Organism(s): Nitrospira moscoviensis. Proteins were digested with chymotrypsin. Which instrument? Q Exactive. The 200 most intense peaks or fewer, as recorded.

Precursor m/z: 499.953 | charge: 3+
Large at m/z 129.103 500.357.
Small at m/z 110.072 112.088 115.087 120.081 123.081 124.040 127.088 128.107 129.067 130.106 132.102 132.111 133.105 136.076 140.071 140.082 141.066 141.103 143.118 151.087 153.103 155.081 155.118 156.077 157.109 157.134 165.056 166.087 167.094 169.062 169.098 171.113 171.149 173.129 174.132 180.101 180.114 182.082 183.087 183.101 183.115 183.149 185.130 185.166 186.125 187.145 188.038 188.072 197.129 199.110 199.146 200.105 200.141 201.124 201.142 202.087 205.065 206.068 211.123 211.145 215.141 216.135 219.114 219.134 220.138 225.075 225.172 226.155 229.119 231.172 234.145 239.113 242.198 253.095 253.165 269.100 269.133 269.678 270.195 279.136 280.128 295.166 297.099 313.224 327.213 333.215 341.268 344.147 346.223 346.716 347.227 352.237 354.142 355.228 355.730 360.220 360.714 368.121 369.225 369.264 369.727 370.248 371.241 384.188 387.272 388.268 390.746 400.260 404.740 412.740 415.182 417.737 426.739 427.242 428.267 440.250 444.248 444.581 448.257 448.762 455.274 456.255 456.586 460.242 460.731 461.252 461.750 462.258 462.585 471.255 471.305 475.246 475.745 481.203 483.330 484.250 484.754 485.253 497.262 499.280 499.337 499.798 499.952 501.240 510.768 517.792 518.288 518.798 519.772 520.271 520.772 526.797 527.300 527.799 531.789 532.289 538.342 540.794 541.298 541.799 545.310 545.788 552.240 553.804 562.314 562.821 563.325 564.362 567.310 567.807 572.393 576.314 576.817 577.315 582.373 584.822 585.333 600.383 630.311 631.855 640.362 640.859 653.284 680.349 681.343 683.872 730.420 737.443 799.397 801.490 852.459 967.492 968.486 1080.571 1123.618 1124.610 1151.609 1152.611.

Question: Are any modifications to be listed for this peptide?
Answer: Modifications to report: none.

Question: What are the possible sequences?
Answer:
#1 RLTKTHDDLAKSL, near certain, 99%

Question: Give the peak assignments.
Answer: 110.072 (immonium H), 112.088 (immonium R-NH3), 127.088 (b2-NH3^2), 132.102 (y1), 133.105 (y1+i), 186.125 (b3^2), 201.124 (y2-H2O), 219.134 (y2), 220.138 (y2+i), 242.198 (a2), 253.165 (b2-NH3), 270.195 (b2), 313.224 (internal LAK), 344.147 (internal DDL), 347.227 (y3), 354.142 (internal THD), 360.220 (b6-H2O^2), 360.714 (b6-NH3^2), 368.121 (internal HDD), 369.225 (b6^2), 369.727 (b6^2+i), 371.241 (b3), 400.260 (y4-H2O), 415.182 (internal DDLA), 417.737 (b7-H2O^2), 426.739 (b7^2), 427.242 (b7^2+i), 475.246 (b8-H2O^2), 475.745 (b8-H2O^2+i), 481.203 (internal HDDL), 484.250 (b8^2), 484.754 (b8^2+i), 485.253 (b8^2+2i), 499.952 (parent^3), 531.789 (b9-H2O^2), 532.289 (b9-H2O^2+i), 540.794 (b9^2), 541.298 (b9^2+i), 541.799 (b9^2+2i), 567.310 (b10-H2O^2), 567.807 (b10-H2O^2+i), 572.393 (a5), 576.314 (b10^2), 576.817 (b10^2+i), 577.315 (b10^2+2i), 582.373 (b5-H2O), 600.383 (b5), 631.855 (b11-NH3^2), 640.362 (b11^2), 640.859 (b11^2+i), 683.872 (b12^2), 737.443 (b6), 852.459 (b7), 967.492 (b8), 1080.571 (b9), 1123.618 (a10), 1151.609 (b10), 1152.611 (b10+i)

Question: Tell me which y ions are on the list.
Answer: y1, y2 and y3.

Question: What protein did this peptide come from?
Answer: OmpA-like domain-containing protein (NITMOv2_2507, A0A0K2GD97), residues 352 to 364.

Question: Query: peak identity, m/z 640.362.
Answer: The ion at m/z 640.362 is b11^2, corresponding to the first 11 residues (RLTKTHDDLAK), charge 2+.

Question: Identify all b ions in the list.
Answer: b2, b3, b5, b6, b7, b8, b9, b10, b11 and b12.